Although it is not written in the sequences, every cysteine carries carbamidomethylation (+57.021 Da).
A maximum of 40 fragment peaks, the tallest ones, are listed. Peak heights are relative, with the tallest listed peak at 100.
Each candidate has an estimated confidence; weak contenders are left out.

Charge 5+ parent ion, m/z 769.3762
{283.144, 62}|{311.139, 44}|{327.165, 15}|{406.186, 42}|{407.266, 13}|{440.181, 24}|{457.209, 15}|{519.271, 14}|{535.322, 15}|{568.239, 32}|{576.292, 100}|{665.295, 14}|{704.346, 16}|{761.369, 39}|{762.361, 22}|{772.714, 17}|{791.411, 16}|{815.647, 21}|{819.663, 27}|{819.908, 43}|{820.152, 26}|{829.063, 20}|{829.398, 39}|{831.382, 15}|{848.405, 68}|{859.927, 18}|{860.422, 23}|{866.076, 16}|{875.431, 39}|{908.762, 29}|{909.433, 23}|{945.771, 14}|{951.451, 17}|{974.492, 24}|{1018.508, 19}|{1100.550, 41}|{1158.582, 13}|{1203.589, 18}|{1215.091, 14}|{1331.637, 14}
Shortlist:
#1 FYEQPPLVQQQGAGSEHIDHHIQGQGLSGQGLCAR (almost certain, 99%)
Theoretical neutral mass: 3841.8343 Da; Mass error: +2.7 ppm; Backbone bonds with an ion: 17 of 34; From protein: Drebrin-like protein (DBNL, Q9UJU6); Protein's organism: Homo sapiens; Observed mass: 3841.845 Da; Order not fixed by the main ion series: F1-Y2, P6-L7, G12-D19, H20-I22, G24-Q25, G26-L27, C33-R35
Assignments: a(2) = 283.144, b(2) = 311.139, y(3) = 406.186, int. PPLV = 407.266, b(3) = 440.181, y(4) = 519.271, int. PPLVQ = 535.322, b(4) = 568.239, y(5) = 576.292, b(5) = 665.295, y(6) = 704.346, y(7) = 761.369, y(24)+++ = 829.063, y(24)+++ iso1 = 829.398, y(8)-NH3 = 831.382, y(8) = 848.405, y(16)++ = 859.927, y(16)++ iso1 = 860.422, b(7) = 875.431, b(8) = 974.492, y(10) = 1018.508, y(12) = 1203.589, y(13) = 1331.637

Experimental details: Sample source (organism): Homo sapiens. Sample conditions: material: peripheral blood mononuclear cell nuclear extract; treatment: none (nuclear proteome); extract: nuclear extract, FASP digest; method: label-free, SAX fractionation; fraction: SAX pH 8. The fragmentation method was HCD.